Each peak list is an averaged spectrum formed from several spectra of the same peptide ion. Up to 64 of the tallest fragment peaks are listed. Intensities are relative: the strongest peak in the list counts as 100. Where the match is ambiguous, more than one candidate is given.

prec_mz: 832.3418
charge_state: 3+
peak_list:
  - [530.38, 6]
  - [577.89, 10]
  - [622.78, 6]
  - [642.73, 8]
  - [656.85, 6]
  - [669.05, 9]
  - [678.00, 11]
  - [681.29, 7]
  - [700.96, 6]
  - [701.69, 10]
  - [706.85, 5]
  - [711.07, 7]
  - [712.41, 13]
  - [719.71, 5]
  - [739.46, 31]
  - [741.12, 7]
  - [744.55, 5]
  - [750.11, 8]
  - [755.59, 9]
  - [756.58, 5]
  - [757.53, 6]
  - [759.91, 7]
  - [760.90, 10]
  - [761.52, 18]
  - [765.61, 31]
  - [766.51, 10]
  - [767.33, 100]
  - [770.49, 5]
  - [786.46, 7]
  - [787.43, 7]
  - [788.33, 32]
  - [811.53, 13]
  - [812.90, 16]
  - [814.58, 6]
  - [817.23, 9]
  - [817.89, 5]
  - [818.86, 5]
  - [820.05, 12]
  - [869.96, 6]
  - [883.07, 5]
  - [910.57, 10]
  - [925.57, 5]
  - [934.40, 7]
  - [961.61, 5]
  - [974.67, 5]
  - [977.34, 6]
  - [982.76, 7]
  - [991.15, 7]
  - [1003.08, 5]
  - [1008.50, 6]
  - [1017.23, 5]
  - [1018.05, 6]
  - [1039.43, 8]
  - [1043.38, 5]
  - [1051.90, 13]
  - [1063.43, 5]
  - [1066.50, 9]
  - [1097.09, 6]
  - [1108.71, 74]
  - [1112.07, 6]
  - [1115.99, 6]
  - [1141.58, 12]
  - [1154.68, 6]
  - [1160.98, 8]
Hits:
- [Dimethyl]-SRS[Phospho]EINDEDEAS[Phospho]GEEELLEK[Dimethyl] - about even
- [Dimethyl]-S[Phospho]RSEINDEDEAS[Phospho]GEEELLEK[Dimethyl] - about even
Interpreted peaks for the first candidate: 530.38 is y4+ | 577.89 is b9++ | 669.05 is b11-H2O++ | 678.00 is b11++ | 681.29 is b5+ | 712.41 is b12-H3PO4++ | 741.12 is b13-H3PO4++ | 744.55 is y13-H3PO4++ | 761.52 is b12++ | 770.49 is y6-H2O+ | 788.33 is y6+ | 869.96 is b15-H3PO4++ | 910.57 is b7+ or b15-NH3++ | 934.40 is b16-H3PO4++ | 991.15 is b17-H3PO4++ | 1039.43 is b8+ | 1112.07 is b19-H3PO4++ | 1141.58 is y9+

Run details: The sample was taken from Arabidopsis thaliana. Peptide fragmentation: CID. Fragment m/z values are accurate only to about 0.5.